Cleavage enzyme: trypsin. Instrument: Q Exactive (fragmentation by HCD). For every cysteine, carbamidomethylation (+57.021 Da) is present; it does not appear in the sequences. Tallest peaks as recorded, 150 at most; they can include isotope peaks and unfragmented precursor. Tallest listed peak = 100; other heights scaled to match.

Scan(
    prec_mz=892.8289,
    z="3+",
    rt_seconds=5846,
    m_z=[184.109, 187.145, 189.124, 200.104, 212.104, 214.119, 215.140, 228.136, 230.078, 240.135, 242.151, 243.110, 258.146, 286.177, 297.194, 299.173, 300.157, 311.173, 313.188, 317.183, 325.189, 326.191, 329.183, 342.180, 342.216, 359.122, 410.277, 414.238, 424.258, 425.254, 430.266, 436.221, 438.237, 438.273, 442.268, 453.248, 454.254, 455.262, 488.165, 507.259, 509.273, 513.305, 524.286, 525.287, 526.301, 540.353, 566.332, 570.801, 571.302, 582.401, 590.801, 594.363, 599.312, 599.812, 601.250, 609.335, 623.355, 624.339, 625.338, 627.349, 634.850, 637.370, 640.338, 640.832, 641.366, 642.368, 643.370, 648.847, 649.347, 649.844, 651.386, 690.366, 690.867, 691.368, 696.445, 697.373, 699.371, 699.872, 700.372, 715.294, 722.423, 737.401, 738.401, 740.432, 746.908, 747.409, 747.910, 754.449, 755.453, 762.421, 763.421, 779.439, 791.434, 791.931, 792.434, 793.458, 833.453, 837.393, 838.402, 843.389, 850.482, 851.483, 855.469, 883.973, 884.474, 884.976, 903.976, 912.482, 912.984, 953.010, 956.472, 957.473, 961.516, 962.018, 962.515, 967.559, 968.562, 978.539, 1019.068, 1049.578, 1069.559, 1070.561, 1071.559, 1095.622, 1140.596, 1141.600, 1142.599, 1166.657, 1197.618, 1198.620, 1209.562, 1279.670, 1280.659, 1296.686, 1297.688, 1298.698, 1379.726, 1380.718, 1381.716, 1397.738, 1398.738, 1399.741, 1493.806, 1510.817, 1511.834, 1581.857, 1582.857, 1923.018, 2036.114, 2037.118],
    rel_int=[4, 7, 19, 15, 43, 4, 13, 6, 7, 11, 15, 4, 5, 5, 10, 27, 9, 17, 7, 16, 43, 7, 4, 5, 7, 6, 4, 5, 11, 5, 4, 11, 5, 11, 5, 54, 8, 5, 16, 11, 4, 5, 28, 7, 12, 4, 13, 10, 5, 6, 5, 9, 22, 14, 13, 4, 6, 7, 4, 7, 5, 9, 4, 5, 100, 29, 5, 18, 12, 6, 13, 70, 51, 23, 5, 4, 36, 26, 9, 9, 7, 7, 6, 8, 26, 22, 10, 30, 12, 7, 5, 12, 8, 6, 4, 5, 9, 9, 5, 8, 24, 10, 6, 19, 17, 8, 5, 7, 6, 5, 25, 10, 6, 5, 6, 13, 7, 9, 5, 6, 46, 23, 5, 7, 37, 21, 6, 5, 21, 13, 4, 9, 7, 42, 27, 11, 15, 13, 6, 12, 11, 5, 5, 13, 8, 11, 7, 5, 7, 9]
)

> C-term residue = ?
The residue is valine (V).

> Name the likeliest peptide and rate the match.
NDEELNKLLGGITIAQGGVLPNIQAV
How sure: 99%

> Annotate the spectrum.
641.37 y6, 690.37 b13-H2O++, 453.25 int PNIQ, 690.87 b13-H2O++ isotope, 1069.56 b9, 212.10 int PN, 325.19 int LPN, 1296.69 b12, 699.37 b13++, 754.45 y7, 642.37 y6 isotope, 524.29 int PNIQA, 299.17 y3-H2O, 1297.69 b12 isotope, 746.91 b14-H2O++, 699.87 b13++ isotope, 956.47 b8, 1070.56 b9 isotope, 691.37 b13-H2O++ 2nd isotope, 747.41 b14-H2O++ isotope, 883.97 b17++, 189.12 y2, 648.85 b12++, 884.47 b17++ isotope, 317.18 y3, 488.17 b4, 1379.73 b13-H2O, 200.10 int AQ, 242.15 int IQ, 1510.82 b14, 601.25 b5, 967.56 y10, 215.14 int IT, 1380.72 b13-H2O isotope, 755.45 y7 isotope, 1397.74 b13, 649.35 b12++ isotope, 438.27 int LPNI, 1298.70 b12 2nd isotope, 1581.86 b15, 424.26 int VLPN, 1398.74 b13 isotope, 747.91 b14-H2O++ 2nd isotope, 957.47 b8 isotope, 700.37 b13++ 2nd isotope, 300.16 y3-NH3, 2037.12 b20 isotope, 715.29 b6, 1279.67 b12-NH3, 791.43 b15++, 454.25 int PNIQ isotope, 884.98 b17++ 2nd isotope, 843.39 b7, 525.29 int PNIQA isotope, 624.34 y6-NH3, 2036.11 b20, 1095.62 y11, 313.19 int IAQ, 187.15 int IT-CO, 968.56 y10 isotope, 230.08 b2, 912.48 b18++, 326.19 int LPN isotope, 1582.86 b15 isotope, 791.93 b15++ isotope, 912.98 b18++ isotope, 228.14 int LN, 359.12 b3, 855.47 b16++, 649.84 b12++ 2nd isotope, 1381.72 b13-H2O 2nd isotope, 1923.02 b19, 414.24 int TIAQ, 1166.66 y12, 342.18 int QGGV, 1493.81 b14-NH3, 643.37 y6 2nd isotope, 286.18 int TIA, 1399.74 b13 2nd isotope, 1071.56 b9 2nd isotope, 953.01 b19-H2O++, 903.98 b18-NH3++, 214.12 int GGV, 430.27 y4, 184.11 int PN-CO, 792.43 b15++ 2nd isotope, 243.11 int QGG, 625.34 y6-NH3 isotope, 329.18 int GGIT, 640.34 b12-NH3++

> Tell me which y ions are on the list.
y2, y3, y4, y6, y7, y10, y11 and y12.